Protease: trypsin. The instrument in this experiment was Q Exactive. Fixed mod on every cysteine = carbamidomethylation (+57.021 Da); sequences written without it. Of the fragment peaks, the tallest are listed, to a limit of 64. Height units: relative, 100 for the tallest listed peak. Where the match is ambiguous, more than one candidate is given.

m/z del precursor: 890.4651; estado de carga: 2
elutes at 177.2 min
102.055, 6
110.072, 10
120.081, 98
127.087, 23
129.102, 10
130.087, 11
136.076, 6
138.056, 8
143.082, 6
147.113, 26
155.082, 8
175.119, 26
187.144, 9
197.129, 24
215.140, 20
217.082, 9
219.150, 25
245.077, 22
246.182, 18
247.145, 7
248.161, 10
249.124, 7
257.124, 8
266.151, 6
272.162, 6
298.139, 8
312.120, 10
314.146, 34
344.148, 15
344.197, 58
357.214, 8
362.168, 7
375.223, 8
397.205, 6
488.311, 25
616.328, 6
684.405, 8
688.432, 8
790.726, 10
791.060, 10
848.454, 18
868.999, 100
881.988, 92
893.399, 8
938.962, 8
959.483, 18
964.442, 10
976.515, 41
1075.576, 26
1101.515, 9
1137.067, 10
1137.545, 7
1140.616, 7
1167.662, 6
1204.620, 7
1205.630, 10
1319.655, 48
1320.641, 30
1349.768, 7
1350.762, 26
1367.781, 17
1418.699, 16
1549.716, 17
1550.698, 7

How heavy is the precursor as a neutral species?
That works out to 1778.916 Da: (m/z − 1.00728) × 2.

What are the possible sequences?
LTFVDEVQCTVLEVK, probability 99%

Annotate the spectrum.
102.055 (imm(E)), 120.081 (imm(F)), 129.102 (y1-H2O+), 130.087 (y1-NH3+), 147.113 (y1+), 187.144 (a2+), 197.129 (b2-H2O+), 215.140 (b2+), 217.082 (internal DE-CO), 219.150 (internal FV-CO), 245.077 (internal DE), 246.182 (y2+), 247.145 (internal FV), 249.124 (internal TF), 344.148 (internal VDE), 344.197 (b3-H2O+), 357.214 (y3-H2O+), 375.223 (y3+), 488.311 (y4+), 688.432 (y6+), 848.454 (y7+), 959.483 (y8-NH3+), 976.515 (y8+), 1075.576 (y9+), 1204.620 (y10+), 1205.630 (y10+ 13C), 1319.655 (y11+), 1418.699 (y12+)

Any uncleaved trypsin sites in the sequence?
Zero.

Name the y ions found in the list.
y1, y2, y3, y4, y6, y7, y8, y9, y10, y11 and y12.